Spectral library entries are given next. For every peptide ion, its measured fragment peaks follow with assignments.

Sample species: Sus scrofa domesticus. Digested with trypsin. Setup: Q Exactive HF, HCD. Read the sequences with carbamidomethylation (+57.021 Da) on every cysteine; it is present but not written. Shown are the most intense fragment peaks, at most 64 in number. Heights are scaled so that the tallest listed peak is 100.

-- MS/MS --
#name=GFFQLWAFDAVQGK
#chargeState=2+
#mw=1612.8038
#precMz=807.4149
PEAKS
120.081	100.0 (imm(F))
129.103	18.5 (y1-H2O)
130.086	8.9 (y1-NH3)
136.076	29.5
143.118	7.2
147.113	12.4 (y1)
159.092	14.5 (imm(W))
165.103	16.9
177.103	17.8 (a2)
186.088	6.4 (int QG)
187.145	48.7
197.129	6.9
201.124	6.3
204.135	13.8 (y2)
205.097	12.5 (b2)
214.156	7.9 (int QL-CO)
215.140	13.4
219.114	6.0 (int AF)
228.134	5.4 (int VQ)
233.166	7.6
242.150	6.5 (int QL)
258.146	10.2
263.103	5.6 (int FD)
264.135	28.9
276.134	53.3 (int FQ)
286.141	6.2 (int DAV)
292.130	10.0
299.173	5.9 (int AVQ)
307.145	9.6
310.177	13.2
314.182	15.4 (y3-H2O)
315.166	20.9 (y3-NH3)
332.194	28.1 (y3)
334.139	13.5 (int AFD)
352.166	19.0 (b3)
361.150	5.4
369.193	7.9
389.219	5.9 (int FQL)
401.220	13.2
405.178	10.1 (int AFDA)
429.215	5.8
431.264	18.3 (y4)
432.189	9.8
480.224	7.8 (b4)
502.301	20.3 (y5)
548.289	8.2
555.261	7.4
593.308	5.4 (b5)
617.326	17.8 (y6)
690.326	6.3
692.321	5.4
715.878	6.0
717.388	7.7
764.395	29.8 (y7)
835.430	35.5 (y8)
1021.514	49.7 (y9)
1099.592	7.4
1121.580	5.8
1134.595	19.6 (y10)
1212.539	9.9
1245.660	6.1
1246.664	7.4
1311.610	8.7
1432.746	5.7
Reliability: secure

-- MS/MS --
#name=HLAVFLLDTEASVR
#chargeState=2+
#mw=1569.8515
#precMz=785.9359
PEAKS
110.072	47.9 (imm(H))
120.081	16.7 (imm(F))
129.103	43.8
133.043	18.9
136.076	12.5
138.066	6.4
143.118	5.9
144.077	14.9
147.113	6.5
159.092	5.1
173.129	11.1
175.119	20.1 (y1)
178.134	10.2
185.129	6.3 (int LA)
185.165	7.2
201.124	15.8
206.128	4.7
223.156	78.7 (a2)
230.150	20.7
240.135	15.5 (int ASV-H2O)
246.124	4.8
251.151	100.0 (b2)
258.145	11.0 (int ASV)
271.123	4.7
272.107	5.4
289.134	10.0
291.145	20.3
304.178	45.8 (b3-H2O)
319.140	8.6
322.187	32.4 (b3)
347.231	5.5
393.262	8.4 (a4)
417.128	5.9
421.258	22.2 (b4)
432.257	14.7 (y4)
443.237	9.8
514.274	8.1
551.218	4.5
568.329	7.6 (b5)
578.337	4.6
627.361	7.7
662.348	31.7 (y6)
681.411	9.0 (b6)
726.422	10.0
776.926	4.5 (precursor-H2O^2+)
777.368	17.4 (y7)
778.382	6.8
890.458	25.1 (y8)
930.521	11.0
980.423	7.4
982.432	6.3
1003.545	25.9 (y9)
1027.570	79.2
1040.521	5.8
1122.484	5.7
1150.613	57.6 (y10)
1196.488	5.6
1197.489	13.9
1198.496	15.8
1249.683	33.9 (y11)
1253.526	4.6
1320.719	88.6 (y12)
1368.605	7.1
1433.809	14.9 (y13)
Reliability: secure

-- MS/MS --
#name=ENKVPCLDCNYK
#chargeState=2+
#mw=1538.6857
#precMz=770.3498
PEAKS
118.830	4.7
118.941	2.1
129.102	57.0 (y1-H2O)
130.065	4.1
130.087	2.5 (y1-NH3)
136.076	4.7 (imm(Y))
147.113	3.4 (y1)
159.092	5.1
175.120	3.6
183.149	6.7
208.109	2.2
226.083	8.5 (b2-H2O)
226.118	14.7
243.146	4.9 (int NK)
244.091	5.2 (b2)
246.129	2.5
258.090	5.2 (int PC)
289.164	2.4
304.161	12.1
310.176	3.8 (y2)
319.141	3.3
336.167	8.8
337.150	29.3
342.215	2.6 (int NKV)
354.177	16.1 (b3-H2O)
355.158	3.8 (b3-NH3)
370.209	5.1
371.173	5.0 (int PCL)
372.187	10.9 (b3)
389.149	2.3 (int CLD)
424.221	3.5 (y3)
425.252	6.8
426.241	2.6
435.235	8.3
436.220	4.4
443.263	3.3 (a4)
453.246	37.6 (b4-H2O)
471.256	44.6 (b4)
486.202	8.3 (int PCLD)
535.227	6.2 (y8^2+)
567.225	1.9 (y4-NH3)
584.250	13.5 (y4)
626.298	2.7
646.234	2.7 (int PCLDC)
648.333	2.0
652.246	2.3
699.274	7.8 (y5)
732.828	2.4
733.333	2.4
760.270	5.2 (int PCLDCN)
761.845	2.6
812.357	5.1 (y6)
895.348	3.1
923.337	5.3
941.353	2.1
972.390	4.9 (y7)
978.441	3.4
1034.500	2.4
1051.444	2.3
1052.417	8.5 (y8-NH3)
1069.444	100.0 (y8)
1149.525	3.2
1168.512	7.9 (y9)
1251.579	3.1
Reliability: secure